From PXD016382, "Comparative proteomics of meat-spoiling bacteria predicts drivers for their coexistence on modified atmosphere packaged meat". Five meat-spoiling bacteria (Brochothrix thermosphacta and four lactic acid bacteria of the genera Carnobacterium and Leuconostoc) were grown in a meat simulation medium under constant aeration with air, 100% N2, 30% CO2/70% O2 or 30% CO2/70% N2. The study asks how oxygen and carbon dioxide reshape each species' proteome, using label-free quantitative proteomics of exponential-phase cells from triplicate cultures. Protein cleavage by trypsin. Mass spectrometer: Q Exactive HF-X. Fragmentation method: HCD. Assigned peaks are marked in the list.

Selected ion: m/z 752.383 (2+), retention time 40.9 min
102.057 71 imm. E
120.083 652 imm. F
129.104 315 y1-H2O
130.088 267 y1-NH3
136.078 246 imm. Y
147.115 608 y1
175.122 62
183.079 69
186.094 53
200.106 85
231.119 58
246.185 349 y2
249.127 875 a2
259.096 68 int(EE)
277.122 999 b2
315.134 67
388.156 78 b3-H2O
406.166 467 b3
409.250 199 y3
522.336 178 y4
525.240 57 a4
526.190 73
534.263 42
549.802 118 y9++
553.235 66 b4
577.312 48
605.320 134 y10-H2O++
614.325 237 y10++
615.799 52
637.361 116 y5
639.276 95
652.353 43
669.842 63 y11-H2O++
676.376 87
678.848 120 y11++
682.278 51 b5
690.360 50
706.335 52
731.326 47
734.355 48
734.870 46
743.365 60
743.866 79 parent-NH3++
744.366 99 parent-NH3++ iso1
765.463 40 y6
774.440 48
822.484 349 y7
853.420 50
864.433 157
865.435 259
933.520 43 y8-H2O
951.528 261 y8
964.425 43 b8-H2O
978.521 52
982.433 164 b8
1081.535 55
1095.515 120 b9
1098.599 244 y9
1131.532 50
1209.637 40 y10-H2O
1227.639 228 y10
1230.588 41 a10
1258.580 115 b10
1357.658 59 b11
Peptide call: FEEFEGKDIYVK
Reliability: very high
Mods: none | Theoretical neutral mass: 1502.7293 Da | Bond coverage: 11 of 11 | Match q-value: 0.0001 | Observed mass: 1502.751 Da | Order not fixed by the main ion series: none